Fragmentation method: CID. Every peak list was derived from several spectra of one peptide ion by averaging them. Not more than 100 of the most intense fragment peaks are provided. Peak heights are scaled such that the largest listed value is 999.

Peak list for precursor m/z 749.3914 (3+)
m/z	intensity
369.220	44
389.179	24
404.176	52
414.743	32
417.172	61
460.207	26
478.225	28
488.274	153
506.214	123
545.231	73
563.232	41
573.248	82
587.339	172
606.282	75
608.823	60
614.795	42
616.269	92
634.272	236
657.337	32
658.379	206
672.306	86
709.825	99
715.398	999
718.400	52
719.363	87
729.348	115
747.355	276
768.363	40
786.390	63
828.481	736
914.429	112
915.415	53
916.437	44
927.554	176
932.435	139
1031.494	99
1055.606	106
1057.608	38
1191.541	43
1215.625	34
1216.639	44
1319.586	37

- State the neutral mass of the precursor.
  2245.152 Da, from (m/z − 1.00728) × 3.

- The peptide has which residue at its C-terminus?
  R = arginine.

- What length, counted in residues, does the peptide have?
  Peptide length = 22 residues.

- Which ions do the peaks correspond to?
  414.743 -> y8++, 417.172 -> b4-H2O, 478.225 -> a5, 488.274 -> y4, 506.214 -> b5, 545.231 -> b6-H2O, 563.232 -> b6, 587.339 -> y5, 606.282 -> a7, 616.269 -> b7-H2O, 634.272 -> b7, 657.337 -> y20+++, 658.379 -> y6, 715.398 -> y7, 719.363 -> a8, 729.348 -> b8-H2O, 747.355 -> b8, 828.481 -> y8, 914.429 -> b10-H2O, 915.415 -> b10-NH3, 927.554 -> y9, 932.435 -> b10, 1031.494 -> b11, 1055.606 -> y10, 1191.541 -> b12, 1215.625 -> y11, 1216.639 -> y11 M+1, 1319.586 -> b13

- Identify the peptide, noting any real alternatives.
  EFTGAGAIGQVC[+57.0215]QVIGAVVDVR, secure, 99%